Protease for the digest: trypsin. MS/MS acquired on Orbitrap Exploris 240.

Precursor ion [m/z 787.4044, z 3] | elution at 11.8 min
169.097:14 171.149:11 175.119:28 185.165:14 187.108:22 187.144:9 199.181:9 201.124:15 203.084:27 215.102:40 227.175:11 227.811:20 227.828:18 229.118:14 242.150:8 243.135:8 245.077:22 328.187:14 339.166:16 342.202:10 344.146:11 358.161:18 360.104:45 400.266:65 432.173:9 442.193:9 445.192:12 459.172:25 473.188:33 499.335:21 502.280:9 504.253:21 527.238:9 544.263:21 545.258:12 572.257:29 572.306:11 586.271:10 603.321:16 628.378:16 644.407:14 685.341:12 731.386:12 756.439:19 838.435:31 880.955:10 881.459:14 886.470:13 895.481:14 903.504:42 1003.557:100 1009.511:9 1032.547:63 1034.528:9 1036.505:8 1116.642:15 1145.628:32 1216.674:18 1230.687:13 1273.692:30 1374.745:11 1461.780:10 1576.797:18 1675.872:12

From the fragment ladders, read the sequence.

Neutral mass 2359.191 Da (precursor m/z 787.4044, 3+).

y series | from C-terminus | start H2O + H+ (19.018):
y1 175.119: +156.101 = R
y3 400.266: +225.147 = a gap, perhaps K + P
y4 499.335: +99.069 = V
y5 628.378: +129.043 = E
y6 756.439: +128.061 = Q
y7 903.504: +147.065 = F
y8 1032.547: +129.043 = E
y9 1145.628: +113.081 = L/I
y10 1216.674: +71.046 = A
y11 1273.692: +57.018 = G
y12 1374.745: +101.053 = T
y13 1461.780: +87.035 = S
y14 1576.797: +115.017 = D
y15 1675.872: +99.075 = V
The whole peptide (MH+) lies 684.33 above the last y ion, matching a stretch of undetermined residues

The b ladder begins at 1.007 (a proton) and is read from the N-terminus:
b2 215.102: +214.095 = a gap, perhaps D + V
b3 344.146: +129.044 = E
b4 459.172: +115.026 = D
b5 572.257: +113.085 = L/I
b6 685.341: +113.084 = L/I

The steps fix <214.095>EDLLVDSTGALEFQEV<225.147>R, where a mass stands for residues that they leave open. I and L are not distinguished.

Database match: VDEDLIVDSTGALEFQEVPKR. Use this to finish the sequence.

- VD: calculated 214.095, observed 214.095
- PK: calculated 225.148, observed 225.147
The peptide's calculated mass is 2359.191 Da.

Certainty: very high, 99%
Explained peaks:
- y1, 175.119
- a2, 187.108
- internal LI-CO, 199.181
- internal DL-CO, 201.124
- b2, 215.102
- internal LI, 227.175
- internal DL, 229.118
- internal GAL, 242.150
- internal LE, 243.135
- internal DE, 245.077
- internal IVD, 328.187
- internal DLI, 342.202
- b3, 344.146
- internal EDL, 358.161
- internal DED, 360.104
- y3, 400.266
- b4, 459.172
- internal DEDL, 473.188
- y4, 499.335
- a5, 544.263
- b5, 572.257
- y5, 628.378
- b6, 685.341
- y13^2+, 731.386
- y6, 756.439
- y15^2+, 838.435
- y7, 903.504
- y8, 1032.547
- y9, 1145.628
- y10, 1216.674
- y11, 1273.692
- y12, 1374.745
- y13, 1461.780
- y14, 1576.797
- y15, 1675.872